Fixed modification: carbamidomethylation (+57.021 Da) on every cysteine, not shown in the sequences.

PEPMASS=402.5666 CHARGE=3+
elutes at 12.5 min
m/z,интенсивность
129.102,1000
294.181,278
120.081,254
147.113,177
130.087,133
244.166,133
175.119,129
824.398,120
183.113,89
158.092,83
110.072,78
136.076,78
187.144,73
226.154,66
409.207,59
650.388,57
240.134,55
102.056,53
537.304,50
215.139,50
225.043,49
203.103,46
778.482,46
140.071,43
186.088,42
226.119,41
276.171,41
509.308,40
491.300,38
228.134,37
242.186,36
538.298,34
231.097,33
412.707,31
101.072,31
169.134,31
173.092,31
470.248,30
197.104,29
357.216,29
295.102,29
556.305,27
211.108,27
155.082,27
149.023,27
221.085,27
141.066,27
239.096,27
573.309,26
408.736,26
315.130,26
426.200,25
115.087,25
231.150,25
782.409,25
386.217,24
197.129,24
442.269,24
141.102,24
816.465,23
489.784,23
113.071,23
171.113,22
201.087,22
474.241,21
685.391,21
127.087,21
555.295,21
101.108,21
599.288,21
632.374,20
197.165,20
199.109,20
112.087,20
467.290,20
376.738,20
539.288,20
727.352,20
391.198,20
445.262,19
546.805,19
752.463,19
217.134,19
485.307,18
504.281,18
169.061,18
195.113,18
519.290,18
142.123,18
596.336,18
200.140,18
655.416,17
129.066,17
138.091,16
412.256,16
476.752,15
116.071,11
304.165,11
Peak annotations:
m/z 147.113: y1
m/z 294.181: y2
m/z 409.207: y3
m/z 537.304: y4
m/z 650.388: y5
m/z 778.482: y6
m/z 489.784: y8++
m/z 546.805: y9++
m/z 228.134: b2
m/z 556.305: b5
m/z 129.102: y1-H2O
m/z 130.087: y1-NH3
m/z 276.171: y2-H2O
m/z 391.198: y3-H2O
m/z 519.290: y4-H2O
m/z 632.374: y5-H2O
m/z 445.262: y7-H2O++
m/z 211.108: b2-NH3
m/z 538.298: b5-H2O
m/z 539.288: b5-NH3
m/z 200.140: a2
m/z 315.130: int. NAE
m/z 357.216: int. LKD
m/z 442.269: int. AEKL
m/z 485.307: int. KLKD
m/z 504.281: int. LKDF
m/z 101.108: imm K
m/z 102.056: imm E
m/z 120.081: imm F
First choice: LNAEKLKDFK [very high, 99%]
Theoretical neutral mass: 1204.6816 Da
Intensity explained: 51%
Bonds covered: 8 of 9
Source protein: Apoptosis inhibitor 5 (API5, Q9BZZ5)
Location: 365-374
Residues whose order the peaks leave open: A3-E4

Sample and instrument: The origin of the sample is Homo sapiens. Digestion protease: trypsin. The fragmentation method was HCD.